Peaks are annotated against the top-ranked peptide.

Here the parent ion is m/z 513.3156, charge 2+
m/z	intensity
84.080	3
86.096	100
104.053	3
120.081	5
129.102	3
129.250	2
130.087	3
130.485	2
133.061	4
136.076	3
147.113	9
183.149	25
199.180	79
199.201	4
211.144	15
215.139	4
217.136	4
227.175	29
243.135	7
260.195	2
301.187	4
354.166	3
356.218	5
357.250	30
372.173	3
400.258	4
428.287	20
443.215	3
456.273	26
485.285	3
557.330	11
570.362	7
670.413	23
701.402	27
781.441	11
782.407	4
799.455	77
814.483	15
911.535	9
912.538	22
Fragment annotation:
147.113: y1
260.195: y2
357.250: y3
428.287: y4
557.330: y5
670.413: y6
799.455: y7
912.538: y8
227.175: b2
356.218: b3
129.102: y1-18
130.087: y1-17
781.441: y7-18
199.180: a2
183.149: PI-28 internal
211.144: PI internal
215.139: LE-28 internal
243.135: LE internal
443.215: ELEA internal
84.080: imm. K-17
86.096: imm. L/I
Potential peptides: {"LLELEAPIK": "99%"}
Modifications: none; Chemical formula: C48H84N10O14; Intensity explained: 79%; Cleavages seen: 8 of 8; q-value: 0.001; Neutral mass: 1024.617 Da; Residues the ladder does not order: none

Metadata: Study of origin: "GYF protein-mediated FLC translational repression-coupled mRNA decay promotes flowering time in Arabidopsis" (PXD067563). The sample originates from Arabidopsis thaliana. Sample conditions: material: seedlings; time: 1 week old; genotype: wild type; treatment: GFP-Trap pull-down; extract: GFP-Trap immunoprecipitate, on-bead digest. For digestion, trypsin was used. How were the spectra acquired? On Orbitrap Eclipse, using HCD.